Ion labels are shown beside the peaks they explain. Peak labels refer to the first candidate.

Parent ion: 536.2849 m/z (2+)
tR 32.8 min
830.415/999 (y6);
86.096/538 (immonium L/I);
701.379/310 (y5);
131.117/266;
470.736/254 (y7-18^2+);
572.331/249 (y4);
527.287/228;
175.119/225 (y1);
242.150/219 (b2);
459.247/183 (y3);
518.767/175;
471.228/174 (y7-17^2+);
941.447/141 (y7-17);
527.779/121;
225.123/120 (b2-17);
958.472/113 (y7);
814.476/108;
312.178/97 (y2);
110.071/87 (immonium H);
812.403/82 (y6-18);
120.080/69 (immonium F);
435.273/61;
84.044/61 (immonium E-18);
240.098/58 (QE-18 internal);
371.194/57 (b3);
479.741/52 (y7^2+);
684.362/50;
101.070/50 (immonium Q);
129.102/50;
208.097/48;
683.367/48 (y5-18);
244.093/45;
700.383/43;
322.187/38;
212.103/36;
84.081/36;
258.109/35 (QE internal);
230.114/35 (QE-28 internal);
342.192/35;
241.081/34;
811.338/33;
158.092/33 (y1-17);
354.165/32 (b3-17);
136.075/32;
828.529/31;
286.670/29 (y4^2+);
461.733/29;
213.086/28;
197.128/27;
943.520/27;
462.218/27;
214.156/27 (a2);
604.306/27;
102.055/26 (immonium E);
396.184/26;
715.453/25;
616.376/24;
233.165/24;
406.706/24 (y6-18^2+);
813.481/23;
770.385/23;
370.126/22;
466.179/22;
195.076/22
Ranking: {"LQEELFHR": "99%"}
Theoretical neutral mass: 1070.5509 Da; Mass error: +4.1 ppm; Cleavages seen: 7 of 7; Source protein: Inner membrane complex protein IMC2A (IMC2A, S8G6H2); Protein positions: 269-276; Taxon: Toxoplasma gondii

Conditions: The sample material stems from Toxoplasma gondii ME49. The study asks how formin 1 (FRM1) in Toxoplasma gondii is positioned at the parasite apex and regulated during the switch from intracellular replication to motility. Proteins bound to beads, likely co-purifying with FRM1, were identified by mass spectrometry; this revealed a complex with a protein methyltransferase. Recorded for this sample: strain: ME49; extract: in-gel tryptic digest. The peptides result from digestion with trypsin. The measurements were made on Orbitrap Eclipse.